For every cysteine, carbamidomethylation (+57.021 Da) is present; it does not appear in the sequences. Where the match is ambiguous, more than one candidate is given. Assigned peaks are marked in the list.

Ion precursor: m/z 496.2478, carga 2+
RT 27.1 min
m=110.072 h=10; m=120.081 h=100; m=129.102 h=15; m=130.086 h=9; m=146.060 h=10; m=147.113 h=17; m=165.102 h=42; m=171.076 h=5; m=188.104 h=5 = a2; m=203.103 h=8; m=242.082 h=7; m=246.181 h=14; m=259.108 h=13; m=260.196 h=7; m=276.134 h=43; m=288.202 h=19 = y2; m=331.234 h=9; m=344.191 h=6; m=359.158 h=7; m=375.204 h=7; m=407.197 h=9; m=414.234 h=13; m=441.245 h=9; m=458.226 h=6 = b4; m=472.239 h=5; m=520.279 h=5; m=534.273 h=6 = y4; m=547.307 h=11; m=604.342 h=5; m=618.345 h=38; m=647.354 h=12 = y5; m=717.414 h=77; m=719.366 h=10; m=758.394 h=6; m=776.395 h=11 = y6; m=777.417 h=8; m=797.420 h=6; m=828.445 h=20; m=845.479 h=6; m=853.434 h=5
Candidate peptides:
- NTELMDLR, probability 0.90
Formula: C40H70N12O15S | Precursor error: +0.6 ppm | Share of listed intensity explained: 9% | Protein match: A-kinase anchor protein 9 (AKAP9, Q99996) | Residues: 2045-2052 | Organism: Homo sapiens | Neutral mass: 990.481 Da | Order not shown by the fragments: N1-T2, M5-D6, L7-R8

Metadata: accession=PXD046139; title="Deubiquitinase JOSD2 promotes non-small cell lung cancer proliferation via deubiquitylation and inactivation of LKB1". The sample derives from Homo sapiens. The study asks how the deubiquitinase JOSD2 promotes non-small cell lung cancer growth, and it identifies LKB1 as a substrate whose kinase activity JOSD2 suppresses. Sample details: material: cell lysate affinity pull-down. enzyme=trypsin. Mass spectrometer: Q Exactive Plus. Fragmentation method: HCD.